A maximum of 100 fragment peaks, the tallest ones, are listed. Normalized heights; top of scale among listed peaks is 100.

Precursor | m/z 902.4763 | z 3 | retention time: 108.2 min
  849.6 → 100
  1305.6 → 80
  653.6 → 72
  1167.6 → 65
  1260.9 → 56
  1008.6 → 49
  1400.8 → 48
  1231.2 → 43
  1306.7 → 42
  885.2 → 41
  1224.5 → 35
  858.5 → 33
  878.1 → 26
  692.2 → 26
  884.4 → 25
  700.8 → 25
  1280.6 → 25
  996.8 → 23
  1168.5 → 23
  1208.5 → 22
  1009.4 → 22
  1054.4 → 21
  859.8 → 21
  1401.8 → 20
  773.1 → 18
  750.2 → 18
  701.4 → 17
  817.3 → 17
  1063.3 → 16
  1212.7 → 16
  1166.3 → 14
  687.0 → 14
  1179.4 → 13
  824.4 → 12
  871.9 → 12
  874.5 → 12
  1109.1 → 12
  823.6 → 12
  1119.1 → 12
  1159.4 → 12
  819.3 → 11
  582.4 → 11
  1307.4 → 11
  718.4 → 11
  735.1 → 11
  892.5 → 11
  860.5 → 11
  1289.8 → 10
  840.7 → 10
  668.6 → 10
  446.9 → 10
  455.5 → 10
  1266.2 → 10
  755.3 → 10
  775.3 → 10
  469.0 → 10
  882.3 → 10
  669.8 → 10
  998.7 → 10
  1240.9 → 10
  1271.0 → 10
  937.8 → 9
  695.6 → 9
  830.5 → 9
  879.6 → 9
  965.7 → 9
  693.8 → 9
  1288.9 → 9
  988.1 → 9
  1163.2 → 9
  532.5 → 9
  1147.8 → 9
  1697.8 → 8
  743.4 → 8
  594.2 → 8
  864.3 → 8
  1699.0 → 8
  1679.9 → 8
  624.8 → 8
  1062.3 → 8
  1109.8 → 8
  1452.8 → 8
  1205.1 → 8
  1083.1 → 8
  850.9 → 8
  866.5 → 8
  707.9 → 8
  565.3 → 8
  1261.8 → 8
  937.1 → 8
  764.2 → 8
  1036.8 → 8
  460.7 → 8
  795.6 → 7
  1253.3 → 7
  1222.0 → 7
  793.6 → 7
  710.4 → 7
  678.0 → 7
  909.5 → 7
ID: [+57.0215]-KPADLQNLAPGTHPPFITFNNEVK
Estimated probability: 35%
Lower-ranked matches: K[+57.0215]PADLQNLAPGTHPPFITFNNEVK, probability 20%; KPAD[+57.0215]LQNLAPGTHPPFITFNNEVK, probability 15%
Neutral mass: 2704.407 Da
Matched peaks for the first candidate: 849.6 y15 2+ | 1305.6 y11 | 653.6 y11 2+ | 1167.6 y21-H2O 2+ | 1260.9 y23 2+ | 1008.6 b9 | 1400.8 b13 | 1306.7 y11 13C | 885.2 y16 2+ | 700.8 b13 2+ | 1208.5 y10 | 1009.4 b9 13C | 1401.8 b13 13C | 1166.3 b21 2+ | 824.4 b7 | 871.9 b16 2+ | 1109.1 b20 2+ | 1119.1 y20 2+ | 582.4 b5 | 998.7 y18 2+ | 532.5 b15 3+ | 1697.8 y15 | 1699.0 y15 13C | 565.3 b5-NH3 | 710.4 b6 | 909.5 a8

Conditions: The biological material was derived from Canis lupus familiaris. Recorded for this sample: strain: MDCK; material: extracellular vesicles from conditioned medium; medium: MEM with 5% exosome-depleted FBS; extract: ultracentrifugation pellet, tryptic digest. Digestion was done with trypsin. The spectra were recorded on LTQ Orbitrap Elite. Fragment m/z values are accurate only to about 0.5.